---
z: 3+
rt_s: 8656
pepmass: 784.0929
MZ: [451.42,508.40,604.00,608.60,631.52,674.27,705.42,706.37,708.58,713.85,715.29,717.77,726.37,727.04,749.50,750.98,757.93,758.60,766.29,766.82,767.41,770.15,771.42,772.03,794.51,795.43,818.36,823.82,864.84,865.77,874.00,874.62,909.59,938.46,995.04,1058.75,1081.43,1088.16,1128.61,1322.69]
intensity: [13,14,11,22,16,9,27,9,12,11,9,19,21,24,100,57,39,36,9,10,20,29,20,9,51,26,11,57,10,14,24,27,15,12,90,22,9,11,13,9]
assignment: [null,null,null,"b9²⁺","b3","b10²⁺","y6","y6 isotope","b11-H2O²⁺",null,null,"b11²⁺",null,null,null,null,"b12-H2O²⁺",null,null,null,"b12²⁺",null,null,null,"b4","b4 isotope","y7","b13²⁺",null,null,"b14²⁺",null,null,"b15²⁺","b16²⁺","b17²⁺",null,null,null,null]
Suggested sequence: (tmtpro)-VQVYPPVGAMSVLTQLQES
Match probability: 90%
Other candidates: none
Formula: C99[13C]7H173N23[15N]2O32S
Precursor mass error: -0.3 ppm
Matched intensity: 49%
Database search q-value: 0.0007
Source protein: S-arrestin (Sag, P20443)
Residues: 89-107
Taxon: Mus musculus
Neutral mass: 2349.257 Da
Order not shown by the fragments: V1-V3, P5-A9, E18-S19

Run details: The sample material stems from Mus musculus. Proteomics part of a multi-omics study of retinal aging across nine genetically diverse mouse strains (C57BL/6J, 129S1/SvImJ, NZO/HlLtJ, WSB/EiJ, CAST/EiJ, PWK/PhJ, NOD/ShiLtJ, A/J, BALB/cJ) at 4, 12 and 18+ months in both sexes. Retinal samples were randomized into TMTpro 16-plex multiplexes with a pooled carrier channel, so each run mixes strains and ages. Experimental condition: material: retina; mixed conditions: nine mouse strains at 4, 12 and 18 months, both sexes, plus pooled carrier channel. Enzyme used for proteolysis: trypsin. Fragmentation was carried out by CID, with Orbitrap Eclipse as the instrument. MS2 resolution: low (0.5 m/z tolerance).